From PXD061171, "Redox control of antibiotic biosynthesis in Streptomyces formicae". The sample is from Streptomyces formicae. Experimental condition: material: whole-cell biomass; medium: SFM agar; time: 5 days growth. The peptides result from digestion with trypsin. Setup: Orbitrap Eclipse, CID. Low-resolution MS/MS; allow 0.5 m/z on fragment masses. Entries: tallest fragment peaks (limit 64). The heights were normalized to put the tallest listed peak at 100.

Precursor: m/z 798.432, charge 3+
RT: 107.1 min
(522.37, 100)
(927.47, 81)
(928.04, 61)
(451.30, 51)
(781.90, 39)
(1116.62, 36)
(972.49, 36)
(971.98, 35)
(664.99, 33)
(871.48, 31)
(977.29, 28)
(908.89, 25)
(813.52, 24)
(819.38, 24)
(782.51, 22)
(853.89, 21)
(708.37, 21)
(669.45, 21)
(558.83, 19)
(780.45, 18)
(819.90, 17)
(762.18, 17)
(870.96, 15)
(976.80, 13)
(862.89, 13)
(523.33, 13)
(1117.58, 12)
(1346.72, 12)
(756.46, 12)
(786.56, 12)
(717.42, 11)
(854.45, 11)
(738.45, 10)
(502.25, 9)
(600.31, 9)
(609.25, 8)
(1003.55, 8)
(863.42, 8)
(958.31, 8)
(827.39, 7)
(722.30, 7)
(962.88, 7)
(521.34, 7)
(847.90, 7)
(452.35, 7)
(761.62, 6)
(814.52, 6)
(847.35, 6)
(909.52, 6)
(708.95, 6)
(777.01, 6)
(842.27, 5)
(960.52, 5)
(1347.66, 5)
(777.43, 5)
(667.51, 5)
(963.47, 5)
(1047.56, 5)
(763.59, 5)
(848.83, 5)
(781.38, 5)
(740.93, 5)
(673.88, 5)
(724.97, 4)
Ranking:
  [TMTpro]-GVGDLADAITESFGSFAK[TMTpro] (high)
Mods: a TMTpro tag on the N-terminus and a TMTpro tag on K18; Monoisotopic mass: 2392.2771 Da; Bonds covered: 10 of 17; Protein: Superoxide dismutase (KY5_2762, A0A291Q7L3); Protein positions: 99-116; Protein's organism: Streptomyces formicae; Observed mass: 2392.274 Da; Order not shown by the fragments: G1-A8
Interpreted peaks: 451.30 y1, 452.35 y1 isotope, 502.25 b8++, 522.37 y2, 523.33 y2 isotope, 558.83 b9++, 600.31 b10-H2O++, 609.25 b10++, 664.99 b11-H2O++, 669.45 y3, 673.88 b11++, 708.37 b12-H2O++, 717.42 b12++, 738.45 y4-H2O, 756.46 y4, 781.90 b13-H2O++, 813.52 y5, 814.52 y5 isotope, 819.38 b14++, 853.89 b15-H2O++, 862.89 b15++, 927.47 b16-H2O++, 960.52 y6, 972.49 b17++, 1003.55 b8, 1047.56 y7, 1116.62 b9, 1117.58 b9 isotope, 1346.72 b11, 1347.66 b11 isotope